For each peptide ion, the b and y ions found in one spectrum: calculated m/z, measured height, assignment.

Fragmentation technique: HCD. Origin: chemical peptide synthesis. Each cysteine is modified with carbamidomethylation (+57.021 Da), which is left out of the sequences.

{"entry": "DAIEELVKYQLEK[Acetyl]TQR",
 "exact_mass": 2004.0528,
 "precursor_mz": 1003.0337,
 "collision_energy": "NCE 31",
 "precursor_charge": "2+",
 "peaks": {"175.119": [9, "y(1)"], "187.071": [9, "b(2)"], "300.155": [30, "b(3)"], "303.178": [5, "y(2)"], "404.225": [11, "y(3)"], "429.198": [26, "b(4)"], "558.241": [59, "b(5)"], "574.331": [19, "y(4)"], "618.341": [16, "y(9)++"], "667.875": [6, "y(10)++"], "671.325": [35, "b(6)"], "703.373": [17, "y(5)"], "724.417": [6, "y(11)++"], "770.393": [11, "b(7)"], "788.938": [8, "y(12)++"], "816.457": [23, "y(6)"], "853.460": [8, "y(13)++"], "910.002": [5, "y(14)++"], "944.516": [38, "y(7)"], "945.520": [24, "y(15)++"], "1061.551": [9, "b(9)"], "1107.579": [100, "y(8)"], "1189.610": [3, "b(10)"], "1235.674": [87, "y(9)"], "1334.743": [39, "y(10)"], "1447.827": [14, "y(11)"], "1576.869": [9, "y(12)"], "1705.912": [6, "y(13)"]}}

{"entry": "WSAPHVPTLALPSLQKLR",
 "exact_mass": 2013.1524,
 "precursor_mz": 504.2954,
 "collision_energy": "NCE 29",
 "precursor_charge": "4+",
 "peaks": {"175.119": [5, "y(1)"], "274.119": [5, "b(2)"], "288.203": [4, "y(2)"], "290.137": [20, "b(5)++"], "329.224": [3, "y(5)++"], "339.672": [9, "b(6)++"], "416.298": [6, "y(3)"], "421.266": [66, "y(7)++"], "446.282": [83, "y(12)+++"], "477.808": [12, "y(8)++"], "479.305": [4, "y(13)+++"], "495.264": [3, "b(9)++"], "513.327": [17, "y(9)++"], "524.991": [6, "y(14)+++"], "530.782": [2, "b(10)++"], "544.357": [15, "y(4)"], "557.342": [16, "y(15)+++"], "569.869": [23, "y(10)++"], "579.267": [22, "b(5)"], "581.021": [4, "y(16)+++"], "587.324": [3, "b(11)++"], "610.032": [23, "y(17)+++"], "620.393": [17, "y(11)++"], "657.441": [7, "y(5)"], "668.919": [100, "y(12)++"], "678.336": [8, "b(6)"], "718.453": [5, "y(13)++"], "744.473": [10, "y(6)"], "835.509": [2, "y(15)++"], "841.525": [92, "y(7)"], "954.609": [9, "y(8)"], "1025.647": [9, "y(9)"], "1060.557": [3, "b(10)"], "1138.731": [3, "y(10)"]}}

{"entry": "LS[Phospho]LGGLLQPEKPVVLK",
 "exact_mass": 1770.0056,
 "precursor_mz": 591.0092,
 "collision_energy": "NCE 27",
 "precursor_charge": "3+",
 "peaks": {"147.113": [9, "y(1)"], "260.197": [8, "y(2)"], "281.090": [12, "b(2)"], "359.265": [3, "y(3)"], "455.292": [23, "y(8)++"], "519.321": [3, "y(9)++"], "555.386": [8, "y(5)"], "575.863": [19, "y(10)++"], "632.405": [6, "y(11)++"], "660.916": [17, "y(12)++"], "683.481": [4, "y(6)"], "689.427": [100, "y(13)++"], "745.969": [35, "y(14)++"], "829.468": [19, "y(15)++"], "909.577": [74, "y(8)"], "1037.635": [10, "y(9)"], "1150.719": [5, "y(10)"]}}

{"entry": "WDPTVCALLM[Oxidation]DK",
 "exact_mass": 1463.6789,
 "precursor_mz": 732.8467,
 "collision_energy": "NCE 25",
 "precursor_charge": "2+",
 "peaks": {"262.140": [2, "y(2)"], "302.114": [11, "b(2)"], "409.175": [3, "y(3)"], "522.259": [4, "y(4)"], "582.294": [100, "y(10)++"], "599.282": [3, "b(5)"], "635.343": [2, "y(5)"], "639.807": [3, "y(11)++"], "706.380": [4, "y(6)"], "866.411": [14, "y(7)"], "965.479": [6, "y(8)"], "1066.527": [5, "y(9)"], "1163.580": [19, "y(10)"], "1278.607": [2, "y(11)"]}}

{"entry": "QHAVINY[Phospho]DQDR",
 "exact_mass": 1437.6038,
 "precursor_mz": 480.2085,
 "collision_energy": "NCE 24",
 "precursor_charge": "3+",
 "peaks": {"175.119": [27, "y(1)"], "266.125": [9, "b(2)"], "290.146": [35, "y(2)"], "337.162": [26, "b(3)"], "388.634": [5, "y(5)++"], "418.204": [76, "y(3)"], "436.230": [95, "b(4)"], "445.656": [69, "y(6)++"], "453.697": [15, "b(7)++"], "502.198": [24, "y(7)++"], "533.231": [74, "y(4)"], "549.314": [52, "b(5)"], "663.357": [16, "b(6)"], "776.261": [100, "y(5)"], "890.304": [47, "y(6)"]}}

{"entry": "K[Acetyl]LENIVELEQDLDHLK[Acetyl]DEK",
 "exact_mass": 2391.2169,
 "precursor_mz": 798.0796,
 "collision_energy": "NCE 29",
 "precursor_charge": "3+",
 "peaks": {"147.113": [20, "y(1)"], "276.155": [41, "y(2)"], "284.197": [99, "b(2)"], "391.182": [26, "y(3)"], "413.239": [38, "b(3)"], "527.282": [16, "b(4)"], "561.288": [25, "y(4)"], "640.366": [43, "b(5)"], "674.372": [18, "y(5)"], "706.339": [17, "y(11)++"], "739.435": [6, "b(6)"], "762.881": [23, "y(12)++"], "811.431": [25, "y(6)"], "827.402": [47, "y(13)++"], "876.936": [94, "y(14)++"], "926.458": [26, "y(7)"], "933.478": [31, "y(15)++"], "990.500": [59, "y(16)++"], "1039.542": [10, "y(8)"], "1055.021": [100, "y(17)++"], "1111.563": [30, "y(18)++"], "1154.569": [9, "y(9)"], "1282.627": [7, "y(10)"], "1411.670": [25, "y(11)"], "1524.754": [9, "y(12)"], "1653.797": [8, "y(13)"]}}

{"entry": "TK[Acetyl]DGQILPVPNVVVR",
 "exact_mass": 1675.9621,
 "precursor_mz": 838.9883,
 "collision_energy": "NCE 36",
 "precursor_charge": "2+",
 "peaks": {"175.119": [9, "y(1)"], "272.160": [25, "b(2)"], "274.187": [2, "y(2)"], "373.256": [3, "y(3)"], "387.187": [15, "b(3)"], "444.209": [3, "b(4)"], "472.324": [2, "y(4)"], "572.267": [8, "b(5)"], "683.420": [26, "y(6)"], "685.352": [4, "b(6)"], "782.488": [3, "y(7)"], "879.541": [100, "y(8)"], "992.625": [44, "y(9)"], "1105.709": [22, "y(10)"], "1233.768": [3, "y(11)"], "1290.789": [10, "y(12)"], "1405.816": [13, "y(13)"]}}